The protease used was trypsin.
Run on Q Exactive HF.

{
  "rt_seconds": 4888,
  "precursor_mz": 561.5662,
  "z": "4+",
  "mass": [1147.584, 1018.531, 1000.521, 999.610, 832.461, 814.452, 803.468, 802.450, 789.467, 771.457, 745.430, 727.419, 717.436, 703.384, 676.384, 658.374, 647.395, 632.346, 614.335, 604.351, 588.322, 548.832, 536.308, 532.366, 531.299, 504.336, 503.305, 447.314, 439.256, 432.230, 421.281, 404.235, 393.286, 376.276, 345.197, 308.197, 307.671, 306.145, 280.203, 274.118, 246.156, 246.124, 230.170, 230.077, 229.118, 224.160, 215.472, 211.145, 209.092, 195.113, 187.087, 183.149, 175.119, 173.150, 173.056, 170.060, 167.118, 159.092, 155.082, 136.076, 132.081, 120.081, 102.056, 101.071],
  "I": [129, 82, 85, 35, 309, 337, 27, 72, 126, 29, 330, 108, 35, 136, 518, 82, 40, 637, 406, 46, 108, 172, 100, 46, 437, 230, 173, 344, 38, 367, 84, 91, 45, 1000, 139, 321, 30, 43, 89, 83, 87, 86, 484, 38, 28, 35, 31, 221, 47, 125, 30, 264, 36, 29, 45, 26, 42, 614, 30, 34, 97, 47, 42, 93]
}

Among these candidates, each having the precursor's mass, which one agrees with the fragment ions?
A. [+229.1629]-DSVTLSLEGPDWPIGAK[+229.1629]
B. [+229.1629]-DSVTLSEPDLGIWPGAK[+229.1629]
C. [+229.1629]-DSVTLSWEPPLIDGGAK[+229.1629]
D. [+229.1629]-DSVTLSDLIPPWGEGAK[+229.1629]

The answer is C. b and y ions with a match: 10 for A, 10 for B, 15 for C and 10 for D.

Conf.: firm, 99%
Assignments:
- 102.056: imm. E
- 159.092: imm. W
- 167.118: int PP-CO
- 173.056: int DG
- 183.149: int PL-CO
- 195.113: int PP
- 211.145: int PL
- 224.160: y2 2+
- 229.118: int ID
- 230.077: int DGG
- 230.170: tag ion
- 246.124: int SW-CO
- 274.118: int SW
- 308.197: int PPL
- 345.197: b1
- 376.276: y1
- 404.235: a2
- 421.281: int PPLI
- 432.230: b2
- 439.256: int PLID
- 447.314: y2
- 503.305: a3
- 504.336: y3
- 531.299: b3
- 536.308: int PPLID
- 548.832: y9 2+
- 604.351: y10-H2O 2+
- 614.335: b4-H2O
- 632.346: b4
- 658.374: y5-H2O
- 676.384: y5
- 717.436: a5
- 727.419: b5-H2O
- 745.430: b5
- 771.457: y6-H2O
- 789.467: y6
- 814.452: b6-H2O
- 832.461: b6
- 999.610: y8
- 1147.584: b8